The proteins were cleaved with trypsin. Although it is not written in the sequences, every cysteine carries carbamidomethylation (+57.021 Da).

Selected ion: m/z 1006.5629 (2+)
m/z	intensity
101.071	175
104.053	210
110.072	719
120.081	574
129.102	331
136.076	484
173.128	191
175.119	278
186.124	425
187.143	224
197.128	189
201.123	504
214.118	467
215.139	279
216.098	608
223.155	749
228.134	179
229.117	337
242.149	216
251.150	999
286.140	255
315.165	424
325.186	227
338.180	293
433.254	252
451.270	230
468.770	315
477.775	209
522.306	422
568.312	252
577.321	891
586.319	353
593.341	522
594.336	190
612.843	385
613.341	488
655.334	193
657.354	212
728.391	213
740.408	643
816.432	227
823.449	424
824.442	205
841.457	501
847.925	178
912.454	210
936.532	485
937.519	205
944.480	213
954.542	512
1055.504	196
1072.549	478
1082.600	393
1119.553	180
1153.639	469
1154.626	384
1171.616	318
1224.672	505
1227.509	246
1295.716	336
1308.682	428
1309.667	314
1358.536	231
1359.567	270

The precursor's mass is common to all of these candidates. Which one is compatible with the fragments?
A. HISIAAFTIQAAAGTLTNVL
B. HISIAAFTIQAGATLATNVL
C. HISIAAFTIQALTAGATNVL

Candidate A: HISIAAFTIQAAAGTLTNVL. The b and y ions that match come to 14 for A, 11 for B and 11 for C.

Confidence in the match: very high
What each peak is: 101.071 [immonium Q] | 110.072 [immonium H] | 120.081 [immonium F] | 173.128 [IS-CO internal] | 186.124 [NV-CO internal] | 187.143 [TI-CO internal] | 197.128 [TI-H2O internal] | 201.123 [IS internal] | 214.118 [NV internal] | 215.139 [TI internal] | 216.098 [TN internal] | 223.155 [a2] | 242.149 [IQ internal] | 251.150 [b2] | 315.165 [TNV internal] | 338.180 [b3] | 433.254 [b4-H2O] | 451.270 [b4] | 522.306 [b5] | 568.312 [b11-H2O++] | 577.321 [b11++] | 593.341 [b6] | 612.843 [b12++] | 613.341 [b12++ iso1] | 740.408 [b7] | 823.449 [b8-H2O] | 841.457 [b8] | 936.532 [b9-H2O] | 954.542 [b9] | 1082.600 [b10] | 1153.639 [b11] | 1224.672 [b12] | 1295.716 [b13]